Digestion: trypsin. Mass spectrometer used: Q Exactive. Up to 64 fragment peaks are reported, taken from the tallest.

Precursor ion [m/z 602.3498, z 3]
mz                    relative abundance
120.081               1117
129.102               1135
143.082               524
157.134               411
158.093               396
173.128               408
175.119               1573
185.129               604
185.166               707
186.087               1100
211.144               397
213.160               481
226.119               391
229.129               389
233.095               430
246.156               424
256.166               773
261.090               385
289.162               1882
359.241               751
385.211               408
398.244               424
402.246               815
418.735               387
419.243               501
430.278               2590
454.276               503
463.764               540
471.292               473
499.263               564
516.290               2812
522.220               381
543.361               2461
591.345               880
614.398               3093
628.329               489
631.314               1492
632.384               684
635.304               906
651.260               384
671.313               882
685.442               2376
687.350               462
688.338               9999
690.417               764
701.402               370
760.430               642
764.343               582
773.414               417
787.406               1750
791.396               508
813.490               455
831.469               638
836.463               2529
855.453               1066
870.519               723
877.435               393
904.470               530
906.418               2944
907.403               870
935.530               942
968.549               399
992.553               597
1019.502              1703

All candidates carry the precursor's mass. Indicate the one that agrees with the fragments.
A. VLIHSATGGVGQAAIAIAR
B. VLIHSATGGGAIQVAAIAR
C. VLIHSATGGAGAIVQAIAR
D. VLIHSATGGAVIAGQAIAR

The answer is A.

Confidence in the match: secure, 99%
Fragment matches:
  175.12 y(1)
  246.16 y(2)
  359.24 y(3)
  430.28 y(4)
  543.36 y(5)
  614.40 y(6)
  685.44 y(7)
  813.49 y(8)
  870.52 y(9)
  213.16 b(2)
  836.46 b(9)
  418.74 b(9)^2
  935.53 b(10)
  992.55 b(11)
  158.09 y(1)-17
  229.13 y(2)-17
  185.17 a(2)
  256.17 int(AAI)